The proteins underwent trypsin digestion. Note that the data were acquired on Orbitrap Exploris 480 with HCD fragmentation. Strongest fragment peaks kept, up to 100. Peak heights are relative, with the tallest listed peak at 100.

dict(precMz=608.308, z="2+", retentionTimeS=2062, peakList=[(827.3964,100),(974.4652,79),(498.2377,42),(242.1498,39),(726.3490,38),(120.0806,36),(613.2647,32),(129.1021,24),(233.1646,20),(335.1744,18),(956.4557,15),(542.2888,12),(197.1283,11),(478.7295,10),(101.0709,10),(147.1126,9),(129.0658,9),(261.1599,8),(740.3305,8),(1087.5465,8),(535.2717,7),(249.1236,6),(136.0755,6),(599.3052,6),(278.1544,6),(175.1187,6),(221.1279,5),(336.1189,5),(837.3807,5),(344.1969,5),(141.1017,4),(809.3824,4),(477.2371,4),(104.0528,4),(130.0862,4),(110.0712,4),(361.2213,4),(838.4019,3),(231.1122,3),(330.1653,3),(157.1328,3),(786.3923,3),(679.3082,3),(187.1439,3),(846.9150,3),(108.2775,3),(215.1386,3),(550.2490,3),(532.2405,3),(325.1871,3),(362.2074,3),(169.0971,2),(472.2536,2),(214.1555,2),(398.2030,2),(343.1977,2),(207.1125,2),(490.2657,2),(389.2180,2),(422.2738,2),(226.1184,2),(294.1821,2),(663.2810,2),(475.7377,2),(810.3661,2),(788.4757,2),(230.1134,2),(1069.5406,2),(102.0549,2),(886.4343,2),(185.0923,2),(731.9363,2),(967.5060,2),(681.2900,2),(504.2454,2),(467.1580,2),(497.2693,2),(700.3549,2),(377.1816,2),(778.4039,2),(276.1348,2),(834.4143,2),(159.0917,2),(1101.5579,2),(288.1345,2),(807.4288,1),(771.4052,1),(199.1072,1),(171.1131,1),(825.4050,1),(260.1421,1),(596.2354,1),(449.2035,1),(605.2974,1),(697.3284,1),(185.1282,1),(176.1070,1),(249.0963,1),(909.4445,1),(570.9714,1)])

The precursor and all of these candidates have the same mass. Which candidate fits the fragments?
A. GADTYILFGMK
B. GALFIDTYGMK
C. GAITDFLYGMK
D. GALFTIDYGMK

D, peptide GALFTIDYGMK.

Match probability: 99%
Assigned peaks:
a_2+: 101.0709
Imm-M: 104.0528
Imm-F: 120.0806
b_2+: 129.0658
y_1-H2O+: 129.1021
y_1-NH3+: 130.0862
Imm-Y: 136.0755
y_1+: 147.1126
AL-CO internal: 157.1328
AL internal: 185.1282
TI-CO internal: 187.1439
TI-H2O internal: 197.1283
a_3+: 214.1555
TI internal: 215.1386
FT-CO internal: 221.1279
FT-H2O internal: 231.1122
LF-CO internal: 233.1646
b_3+: 242.1498
FT internal: 249.1236
y_2-H2O+: 260.1421
LF internal: 261.1599
y_2+: 278.1544
TID internal: 330.1653
y_3+: 335.1744
DYG internal: 336.1189
LFT-H2O internal: 344.1969
a_4+: 361.2213
LFT internal: 362.2074
b_4+: 389.2180
IDYG internal: 449.2035
DYGM internal: 467.1580
b_5-H2O+: 472.2536
FTID internal: 477.2371
y_8-H2O++: 478.7295
b_5+: 490.2657
y_4+: 498.2377
y_9-H2O++: 535.2717
y_5-NH3+: 596.2354
p-H2O++: 599.3052
y_5+: 613.2647
y_6+: 726.3490
y_7-H2O+: 809.3824
y_7-NH3+: 810.3661
y_7+: 827.3964
y_8-H2O+: 956.4557
y_8+: 974.4652
y_9-H2O+: 1069.5406
y_9+: 1087.5465